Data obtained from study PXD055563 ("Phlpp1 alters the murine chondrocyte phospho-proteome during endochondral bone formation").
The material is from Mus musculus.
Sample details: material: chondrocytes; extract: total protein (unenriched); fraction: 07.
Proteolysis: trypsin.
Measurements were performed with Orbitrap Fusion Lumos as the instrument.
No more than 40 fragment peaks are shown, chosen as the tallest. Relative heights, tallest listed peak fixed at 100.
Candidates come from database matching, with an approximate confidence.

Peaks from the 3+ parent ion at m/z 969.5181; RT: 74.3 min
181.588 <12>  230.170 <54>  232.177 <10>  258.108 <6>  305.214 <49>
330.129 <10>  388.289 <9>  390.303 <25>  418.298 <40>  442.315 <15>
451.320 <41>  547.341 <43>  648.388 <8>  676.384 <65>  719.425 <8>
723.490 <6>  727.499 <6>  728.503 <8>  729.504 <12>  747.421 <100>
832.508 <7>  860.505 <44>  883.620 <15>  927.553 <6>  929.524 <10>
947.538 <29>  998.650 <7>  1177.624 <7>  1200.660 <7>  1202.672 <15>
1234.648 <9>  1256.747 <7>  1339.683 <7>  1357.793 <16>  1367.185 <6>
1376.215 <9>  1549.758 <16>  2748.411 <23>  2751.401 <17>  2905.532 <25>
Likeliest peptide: [+304.2071]-LEEALSTEGAEDTGNSDK[+304.2071]K[+304.2071], 0.99
Formula: C104[13C]21H207N25[15N]6O46
Share of listed intensity explained: 71%
Cleavages seen: 13 of 18
Protein match: Protein phosphatase 1G (Ppm1g, Q61074)
Protein's organism: Mus musculus
Order not shown by the fragments: T7-E8, A10-D12, G14-S16
Peak assignments:
| m/z | ion |
|---|---|
| 451.320 | y1 |
| 883.620 | y2 |
| 442.315 | y2++ |
| 998.650 | y3 |
| 1256.747 | y6 |
| 1357.793 | y7 |
| 418.298 | b1 |
| 547.341 | b2 |
| 676.384 | b3 |
| 747.421 | b4 |
| 860.505 | b5 |
| 947.538 | b6 |
| 1177.624 | b8 |
| 1234.648 | b9 |
| 1549.758 | b12 |
| 929.524 | b6-H2O |
| 390.303 | a1 |
| 648.388 | a3 |
| 719.425 | a4 |
| 832.508 | a5 |
| 258.108 | int(EGA) |
| 330.129 | int(EEA) |
| 305.214 | tag ion |